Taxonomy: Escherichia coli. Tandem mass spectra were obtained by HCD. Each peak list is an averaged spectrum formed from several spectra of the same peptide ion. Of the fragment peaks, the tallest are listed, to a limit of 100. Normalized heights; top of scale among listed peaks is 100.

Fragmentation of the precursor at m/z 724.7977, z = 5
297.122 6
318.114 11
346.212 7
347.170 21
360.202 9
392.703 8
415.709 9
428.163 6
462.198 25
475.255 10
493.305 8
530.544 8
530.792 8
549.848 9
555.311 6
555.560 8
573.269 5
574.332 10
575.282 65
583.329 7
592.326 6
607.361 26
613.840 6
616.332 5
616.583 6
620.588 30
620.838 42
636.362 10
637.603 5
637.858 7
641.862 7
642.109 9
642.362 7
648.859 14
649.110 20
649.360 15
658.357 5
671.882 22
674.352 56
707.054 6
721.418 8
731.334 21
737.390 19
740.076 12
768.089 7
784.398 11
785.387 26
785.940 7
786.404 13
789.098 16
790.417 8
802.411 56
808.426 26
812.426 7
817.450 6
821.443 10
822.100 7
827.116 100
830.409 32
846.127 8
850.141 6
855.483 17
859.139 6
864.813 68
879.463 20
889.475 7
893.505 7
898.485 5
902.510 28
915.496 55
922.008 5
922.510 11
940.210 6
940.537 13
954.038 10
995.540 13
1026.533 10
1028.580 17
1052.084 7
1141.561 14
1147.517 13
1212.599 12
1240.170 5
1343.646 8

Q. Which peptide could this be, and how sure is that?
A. RRPYSVILLDEVEKAHPDVFNILLQVLDDGR
Estimated confidence: very high

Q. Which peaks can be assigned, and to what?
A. y3+ = 347.170 | y4+ = 462.198 | y5+ = 575.282 | y6+ = 674.352 | y7+ = 802.411 | y8+ = 915.496 | y9+ = 1028.580 | b8++ = 493.305 | b9++ = 549.848 | b10++ = 607.361 | b11++ = 671.882 | b12++ = 721.418 | b13++ = 785.940 | b16++ = 954.038 | b16+++ = 636.362 | b18+++ = 707.054 | b19+++ = 740.076 | b20+++ = 789.098 | b21++ = 1240.170 | b21+++ = 827.116 | b22+++ = 864.813 | b23+++ = 902.510 | y7-H2O+ = 784.398 | y7-NH3+ = 785.387 | y7-H2O++ = 392.703 | b7-NH3+ = 855.483 | internal PDVFN = 573.269 | y7-NH3+ M+1 = 786.404

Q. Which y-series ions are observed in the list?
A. y3, y4, y5, y6, y7, y8 and y9.